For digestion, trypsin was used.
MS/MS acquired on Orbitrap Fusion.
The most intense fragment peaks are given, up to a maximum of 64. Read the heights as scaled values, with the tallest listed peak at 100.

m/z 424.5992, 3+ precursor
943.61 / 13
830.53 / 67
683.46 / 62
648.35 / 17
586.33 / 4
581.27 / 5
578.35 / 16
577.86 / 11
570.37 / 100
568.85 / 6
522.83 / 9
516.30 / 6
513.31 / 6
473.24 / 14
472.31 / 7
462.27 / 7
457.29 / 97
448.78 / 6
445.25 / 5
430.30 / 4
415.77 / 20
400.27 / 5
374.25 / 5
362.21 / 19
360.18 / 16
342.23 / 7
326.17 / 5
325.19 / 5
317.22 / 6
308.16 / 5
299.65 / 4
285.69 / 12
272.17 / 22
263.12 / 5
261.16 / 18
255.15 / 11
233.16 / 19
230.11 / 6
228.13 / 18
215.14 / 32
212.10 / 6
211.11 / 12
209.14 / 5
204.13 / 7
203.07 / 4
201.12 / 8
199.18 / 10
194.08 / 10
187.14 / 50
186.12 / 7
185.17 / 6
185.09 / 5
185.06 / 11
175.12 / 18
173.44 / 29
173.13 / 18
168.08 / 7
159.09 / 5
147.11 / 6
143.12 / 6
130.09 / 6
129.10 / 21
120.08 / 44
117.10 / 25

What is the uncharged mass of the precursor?
Subtract 1.00728 from the m/z and multiply the result by 3: 1270.776 Da.

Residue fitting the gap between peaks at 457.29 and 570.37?
The separation is 113.08, consistent with leucine or isoleucine (L/I) at residue mass 113.08.

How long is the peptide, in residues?
11 amino acid residues.

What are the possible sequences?
VQTLFLLGKPR
Reliability: 99%

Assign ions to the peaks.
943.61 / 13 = y8
830.53 / 67 = y7
683.46 / 62 = y6
648.35 / 17 = unknown
586.33 / 4 = unknown
581.27 / 5 = unknown
578.35 / 16 = y10-NH3 2+
577.86 / 11 = y10-H2O 2+
570.37 / 100 = y5
568.85 / 6 = unknown
522.83 / 9 = y9 2+
516.30 / 6 = unknown
513.31 / 6 = unknown
473.24 / 14 = unknown
472.31 / 7 = y8 2+
462.27 / 7 = unknown
457.29 / 97 = y4
448.78 / 6 = unknown
445.25 / 5 = unknown
430.30 / 4 = unknown
415.77 / 20 = y7 2+
400.27 / 5 = y3
374.25 / 5 = internal-LFL
362.21 / 19 = internal-TLF
360.18 / 16 = unknown
342.23 / 7 = y6 2+
326.17 / 5 = unknown
325.19 / 5 = unknown
317.22 / 6 = unknown
308.16 / 5 = unknown
299.65 / 4 = unknown
285.69 / 12 = y5 2+
272.17 / 22 = y2
263.12 / 5 = unknown
261.16 / 18 = internal-LF
255.15 / 11 = y2-NH3
233.16 / 19 = internal-LF-CO
230.11 / 6 = internal-QT
228.13 / 18 = b2
215.14 / 32 = internal-TL
212.10 / 6 = internal-QT-H2O
211.11 / 12 = b2-NH3
209.14 / 5 = unknown
204.13 / 7 = unknown
203.07 / 4 = unknown
201.12 / 8 = unknown
199.18 / 10 = unknown
194.08 / 10 = unknown
187.14 / 50 = internal-TL-CO
186.12 / 7 = internal-GK
185.17 / 6 = unknown
185.09 / 5 = unknown
185.06 / 11 = unknown
175.12 / 18 = y1
173.44 / 29 = unknown
173.13 / 18 = unknown
168.08 / 7 = unknown
159.09 / 5 = unknown
147.11 / 6 = unknown
143.12 / 6 = unknown
130.09 / 6 = unknown
129.10 / 21 = unknown
120.08 / 44 = imm F
117.10 / 25 = unknown

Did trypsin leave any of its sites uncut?
There are none.

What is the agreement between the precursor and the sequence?
A theoretical m/z of 424.5993 puts the error at -0.3 ppm.